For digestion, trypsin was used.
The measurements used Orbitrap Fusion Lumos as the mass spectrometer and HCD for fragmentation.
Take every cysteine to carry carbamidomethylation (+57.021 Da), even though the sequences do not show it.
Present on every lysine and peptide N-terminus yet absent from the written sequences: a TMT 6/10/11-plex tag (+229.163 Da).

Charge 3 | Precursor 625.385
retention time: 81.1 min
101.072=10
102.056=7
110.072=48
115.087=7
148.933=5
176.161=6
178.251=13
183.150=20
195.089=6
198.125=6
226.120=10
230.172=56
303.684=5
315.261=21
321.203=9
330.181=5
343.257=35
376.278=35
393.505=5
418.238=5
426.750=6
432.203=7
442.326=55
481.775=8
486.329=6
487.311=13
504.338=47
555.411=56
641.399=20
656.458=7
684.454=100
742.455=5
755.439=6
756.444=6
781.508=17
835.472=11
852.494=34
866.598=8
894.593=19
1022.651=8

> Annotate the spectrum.
- 376.278: y1 +K
- 504.338: y2 +Q
- 641.399: y3 +H
- 321.203: y3++
- 755.439: y4 +N
- 852.494: y5 +P
- 426.750: y5++
- 343.257: b1 +I
- 442.326: b2 +V
- 555.411: b3 +I
- 684.454: b4 +E
- 781.508: b5 +P
- 894.593: b6 +I
- 1022.651: b7 +Q
- 486.329: y2-H2O
- 487.311: y2-NH3
- 835.472: y5-NH3
- 418.238: y5-NH3++
- 315.261: a1
- 656.458: a4
- 866.598: a6
- 198.125: int. QP-CO
- 226.120: int. QP
- 101.072: Q immonium
- 102.056: E immonium
- 110.072: H immonium
- 230.172: whole tag

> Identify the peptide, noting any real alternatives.
  IVIEPIQPNHQK - very high

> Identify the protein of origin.
Flagellar protein FlaG protein (Dhaf_4161, B8FTS7), residues 2 to 13.

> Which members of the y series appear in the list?
y1, y2, y3, y4 and y5.